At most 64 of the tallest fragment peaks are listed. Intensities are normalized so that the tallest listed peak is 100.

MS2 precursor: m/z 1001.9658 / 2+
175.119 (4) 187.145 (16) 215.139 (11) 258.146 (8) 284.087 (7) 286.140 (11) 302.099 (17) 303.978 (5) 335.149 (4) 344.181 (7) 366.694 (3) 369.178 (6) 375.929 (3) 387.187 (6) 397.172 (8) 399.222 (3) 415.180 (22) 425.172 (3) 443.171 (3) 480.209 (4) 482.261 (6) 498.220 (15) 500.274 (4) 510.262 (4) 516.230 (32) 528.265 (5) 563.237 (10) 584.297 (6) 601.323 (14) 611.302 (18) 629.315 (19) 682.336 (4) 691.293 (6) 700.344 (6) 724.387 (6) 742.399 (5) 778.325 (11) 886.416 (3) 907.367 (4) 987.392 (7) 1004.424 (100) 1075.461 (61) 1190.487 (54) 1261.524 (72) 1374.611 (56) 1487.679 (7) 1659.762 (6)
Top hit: TLED[Carbamidomethyl]ILADAPESQNNC[Carbamidomethyl]R
Probability: 90%
Other contenders: none in contention
Mods: carbamidomethylation on D4 and carbamidomethylation on C16 | Chemical formula: C80H131N25O33S | Mass error: +5.4 ppm | Explained intensity: 90% | Bonds covered: 14 of 16 | Source protein: Stimulator of interferon genes protein (STING1, Q86WV6) | Species: Homo sapiens | Measured neutral mass: 2001.917 Da
Fragment annotation: 175.119 is y1, 187.145 is a2, 215.139 is b2, 258.146 is int(D[Carbamidomethyl]I-CO), 284.087 is int(ED[Carbamidomethyl]-H2O), 286.140 is int(D[Carbamidomethyl]I), 302.099 is int(ED[Carbamidomethyl]), 335.149 is y2, 344.181 is b3, 397.172 is int(LED[Carbamidomethyl]-H2O), 399.222 is int(D[Carbamidomethyl]IL), 415.180 is int(LED[Carbamidomethyl]), 498.220 is b4-H2O, 516.230 is b4, 528.265 is int(LED[Carbamidomethyl]I), 563.237 is y4, 601.323 is a5, 611.302 is b5-H2O, 629.315 is b5, 691.293 is y5, 724.387 is b6-H2O, 742.399 is b6, 778.325 is y6, 907.367 is y7, 987.392 is y8-NH3, 1004.424 is y8, 1075.461 is y9, 1190.487 is y10, 1261.524 is y11, 1374.611 is y12, 1487.679 is y13

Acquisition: The analysed material came from Homo sapiens. Digested with trypsin. Spectra from Q Exactive, fragmentation method HCD.